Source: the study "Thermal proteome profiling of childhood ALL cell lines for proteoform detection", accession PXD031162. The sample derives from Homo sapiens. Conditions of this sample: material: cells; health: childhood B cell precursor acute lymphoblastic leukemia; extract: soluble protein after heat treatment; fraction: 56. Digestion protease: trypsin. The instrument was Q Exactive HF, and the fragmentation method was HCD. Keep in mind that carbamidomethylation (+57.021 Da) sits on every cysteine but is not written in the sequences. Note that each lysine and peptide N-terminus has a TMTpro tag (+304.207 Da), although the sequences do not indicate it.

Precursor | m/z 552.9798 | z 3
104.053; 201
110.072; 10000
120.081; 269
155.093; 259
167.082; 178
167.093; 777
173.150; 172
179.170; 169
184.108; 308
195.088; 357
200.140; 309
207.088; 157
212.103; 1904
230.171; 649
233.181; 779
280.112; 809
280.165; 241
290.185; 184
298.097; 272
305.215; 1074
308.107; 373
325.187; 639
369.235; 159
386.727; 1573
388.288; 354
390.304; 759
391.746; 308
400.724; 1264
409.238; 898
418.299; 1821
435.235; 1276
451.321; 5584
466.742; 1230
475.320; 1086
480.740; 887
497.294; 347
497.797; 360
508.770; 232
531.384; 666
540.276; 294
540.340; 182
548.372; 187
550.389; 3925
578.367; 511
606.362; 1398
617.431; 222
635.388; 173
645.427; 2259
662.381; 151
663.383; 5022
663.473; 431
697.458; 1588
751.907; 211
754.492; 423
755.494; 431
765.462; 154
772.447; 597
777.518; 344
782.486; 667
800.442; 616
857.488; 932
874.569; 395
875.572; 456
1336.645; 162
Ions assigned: imm M = 104.05 | imm H = 110.07 | imm F = 120.08 | internal-GH-CO = 167.09 | internal-GH = 195.09 | internal-CF-CO = 280.11 | internal-HC = 298.10 | cleaved tag = 305.22 | internal-CF = 308.11 | a(1) = 390.30 | b(5)^2 = 400.72 | b(1) = 418.30 | y(1) = 451.32 | b(2) = 475.32 | b(6)^2 = 480.74 | y(2) = 550.39 | a(3) = 578.37 | b(3) = 606.36 | a(4) = 635.39 | b(4) = 663.38 | y(3) = 697.46 | a(5) = 772.45 | b(5) = 800.44 | y(4) = 857.49
Candidate: LGMGHCFVK (confidence 0.99)
Mass error: +2.3 ppm
Bonds covered: 8 of 8
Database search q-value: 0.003
From protein: RNA polymerase-associated protein CTR9 homolog (CTR9, Q6PD62)
Protein positions: 202-210
Residues the ladder does not order: none